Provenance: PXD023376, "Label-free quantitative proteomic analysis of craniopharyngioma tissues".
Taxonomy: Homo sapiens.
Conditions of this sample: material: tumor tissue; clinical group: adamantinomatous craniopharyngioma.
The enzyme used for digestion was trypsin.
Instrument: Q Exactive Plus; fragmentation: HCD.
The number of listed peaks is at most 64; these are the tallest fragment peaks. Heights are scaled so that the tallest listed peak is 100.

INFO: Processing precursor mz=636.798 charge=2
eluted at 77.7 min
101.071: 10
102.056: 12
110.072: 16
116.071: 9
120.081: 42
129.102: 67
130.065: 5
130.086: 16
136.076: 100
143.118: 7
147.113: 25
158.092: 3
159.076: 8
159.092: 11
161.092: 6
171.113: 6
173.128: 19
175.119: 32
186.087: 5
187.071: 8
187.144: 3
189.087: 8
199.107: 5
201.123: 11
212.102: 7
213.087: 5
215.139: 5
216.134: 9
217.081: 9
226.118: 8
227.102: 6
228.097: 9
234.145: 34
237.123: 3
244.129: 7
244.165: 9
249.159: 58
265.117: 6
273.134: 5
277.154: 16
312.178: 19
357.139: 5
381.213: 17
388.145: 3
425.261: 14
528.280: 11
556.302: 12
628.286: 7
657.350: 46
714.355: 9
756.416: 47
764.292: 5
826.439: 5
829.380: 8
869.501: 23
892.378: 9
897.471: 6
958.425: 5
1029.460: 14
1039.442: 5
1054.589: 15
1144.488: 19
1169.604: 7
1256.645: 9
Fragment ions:
  102.056 E immonium
  120.081 F immonium
  129.102 y1-H2O
  130.086 y1-NH3
  147.113 y1
  159.092 W immonium
  216.134 a2
  226.118 b2-H2O
  227.102 b2-NH3
  234.145 y2
  244.129 b2
  381.213 y3
  528.280 y4
  628.286 precursor-NH3(2+)
  714.355 y5
  829.380 y6
  892.378 b7
  958.425 y7
  1029.460 y8
  1039.442 b8
  1144.488 y9
Candidate sequences:
1) KDAEDWFFSK: 99%
Modifications: none | Monoisotopic mass: 1271.5823 Da | Intensity explained: 36% | Bond coverage: 9 of 9 | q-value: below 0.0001 | Protein's organism: Homo sapiens | Stretches of unproven order: none